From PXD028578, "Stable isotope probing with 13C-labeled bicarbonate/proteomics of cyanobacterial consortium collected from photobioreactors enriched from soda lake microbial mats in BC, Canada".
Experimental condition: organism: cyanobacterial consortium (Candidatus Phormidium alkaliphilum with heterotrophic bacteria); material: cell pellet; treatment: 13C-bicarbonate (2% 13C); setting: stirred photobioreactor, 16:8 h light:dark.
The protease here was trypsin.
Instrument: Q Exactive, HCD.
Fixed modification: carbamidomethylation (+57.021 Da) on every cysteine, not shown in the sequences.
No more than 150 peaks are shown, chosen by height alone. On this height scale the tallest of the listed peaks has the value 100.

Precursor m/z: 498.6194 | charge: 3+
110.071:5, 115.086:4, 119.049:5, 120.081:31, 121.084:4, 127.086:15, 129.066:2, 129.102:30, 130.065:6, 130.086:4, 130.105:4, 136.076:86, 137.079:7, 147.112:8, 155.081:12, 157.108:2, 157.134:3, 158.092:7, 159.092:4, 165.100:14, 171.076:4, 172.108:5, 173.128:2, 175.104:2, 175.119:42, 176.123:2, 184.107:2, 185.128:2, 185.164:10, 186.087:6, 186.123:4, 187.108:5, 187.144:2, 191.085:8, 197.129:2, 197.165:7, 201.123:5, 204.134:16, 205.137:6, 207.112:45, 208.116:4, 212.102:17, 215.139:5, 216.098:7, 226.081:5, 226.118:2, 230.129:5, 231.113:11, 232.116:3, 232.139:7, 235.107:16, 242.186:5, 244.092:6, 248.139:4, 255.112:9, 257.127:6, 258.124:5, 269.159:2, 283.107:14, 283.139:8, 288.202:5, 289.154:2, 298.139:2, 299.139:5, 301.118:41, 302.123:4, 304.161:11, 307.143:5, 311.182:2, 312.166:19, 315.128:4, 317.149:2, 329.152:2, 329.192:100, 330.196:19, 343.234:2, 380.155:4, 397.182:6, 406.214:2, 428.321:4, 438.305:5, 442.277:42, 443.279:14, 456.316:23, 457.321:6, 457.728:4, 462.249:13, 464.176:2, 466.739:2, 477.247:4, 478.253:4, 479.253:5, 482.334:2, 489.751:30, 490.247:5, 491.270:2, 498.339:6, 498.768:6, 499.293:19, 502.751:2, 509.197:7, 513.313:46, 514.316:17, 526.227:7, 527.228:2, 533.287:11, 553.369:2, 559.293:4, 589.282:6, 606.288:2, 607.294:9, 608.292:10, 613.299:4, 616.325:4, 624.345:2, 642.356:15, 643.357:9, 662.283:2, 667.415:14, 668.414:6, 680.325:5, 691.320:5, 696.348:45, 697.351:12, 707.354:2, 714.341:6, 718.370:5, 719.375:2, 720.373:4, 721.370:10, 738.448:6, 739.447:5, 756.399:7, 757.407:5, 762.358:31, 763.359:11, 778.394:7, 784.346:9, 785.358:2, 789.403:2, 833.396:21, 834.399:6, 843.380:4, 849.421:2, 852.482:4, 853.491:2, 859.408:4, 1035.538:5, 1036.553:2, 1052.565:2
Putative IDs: {"KLTLPNANEALPGR": "high"}
Elemental formula: C65H112N20O20
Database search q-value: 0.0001
Observed mass: 1492.836 Da
Peak annotations: 175.119 y1; 232.139 y2; 329.192 y3; 165.100 y3^2+; 442.277 y4; 513.313 y5; 642.356 y6; 756.399 y7; 242.186 b2; 343.234 b3; 456.316 b4; 553.369 b5; 667.415 b6; 738.448 b7; 491.270 b9^2+; 1052.565 b10; 157.108 y1-H2O; 158.092 y1-NH3; 311.182 y3-H2O; 312.166 y3-NH3; 624.345 y6-H2O; 438.305 b4-H2O; 1035.538 b10-NH3; 428.321 a4; 283.139 internal PNA; 315.128 internal ANE; 397.182 internal PNAN; 526.227 internal PNANE; 176.123 y1 isotope; 330.196 y3 isotope; 443.279 y4 isotope; 457.321 b4 isotope; 514.316 y5 isotope; 527.228 internal PNANE isotope; 643.357 y6 isotope; 668.414 b6 isotope; 739.447 b7 isotope; 757.407 y7 isotope